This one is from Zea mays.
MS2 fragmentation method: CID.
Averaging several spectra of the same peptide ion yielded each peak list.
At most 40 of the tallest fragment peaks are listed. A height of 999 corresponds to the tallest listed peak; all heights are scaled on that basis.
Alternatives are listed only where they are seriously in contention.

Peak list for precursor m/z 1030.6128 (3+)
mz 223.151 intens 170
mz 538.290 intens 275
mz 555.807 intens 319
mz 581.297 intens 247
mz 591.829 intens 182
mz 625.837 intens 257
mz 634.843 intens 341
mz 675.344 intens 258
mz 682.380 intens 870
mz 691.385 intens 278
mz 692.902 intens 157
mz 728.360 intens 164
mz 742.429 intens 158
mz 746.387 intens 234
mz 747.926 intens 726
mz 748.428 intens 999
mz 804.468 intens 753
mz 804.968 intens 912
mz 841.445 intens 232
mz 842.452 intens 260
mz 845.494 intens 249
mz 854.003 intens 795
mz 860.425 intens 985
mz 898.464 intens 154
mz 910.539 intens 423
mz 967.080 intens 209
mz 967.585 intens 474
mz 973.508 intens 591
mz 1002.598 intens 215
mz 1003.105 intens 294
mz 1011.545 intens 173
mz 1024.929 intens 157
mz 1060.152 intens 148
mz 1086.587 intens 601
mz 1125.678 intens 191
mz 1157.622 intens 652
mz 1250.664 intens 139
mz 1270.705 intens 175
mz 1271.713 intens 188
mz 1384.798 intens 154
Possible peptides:
1. HIGSSVFLGLVASIILVLLAILNAHSLYR: 99%
Modifications: none | Formula: C146H241N37O36 | Share of listed intensity explained: 90% | Cleavages seen: 19 of 28
Matched peaks: 223.151 is a(2); 538.290 is y(4); 555.807 is b(11)++; 581.297 is b(6); 625.837 is b(13)-H2O++; 634.843 is b(13)++; 675.344 is y(5); 682.380 is b(14)-H2O++; 691.385 is b(14)++; 728.360 is b(7); 746.387 is y(6); 747.926 is b(15)++; 748.428 is b(15)++ 13C; 804.468 is b(16)++; 804.968 is b(16)++ 13C; 841.445 is b(8); 854.003 is b(17)++; 860.425 is y(7); 898.464 is b(9); 910.539 is b(18)++; 967.080 is b(19)++; 967.585 is b(19)++ 13C; 973.508 is y(8); 1002.598 is b(20)++; 1003.105 is b(20)++ 13C; 1011.545 is b(10); 1024.929 is p-NH3+++; 1086.587 is y(9); 1157.622 is y(10); 1250.664 is b(13)-H2O; 1270.705 is y(11); 1271.713 is y(11) 13C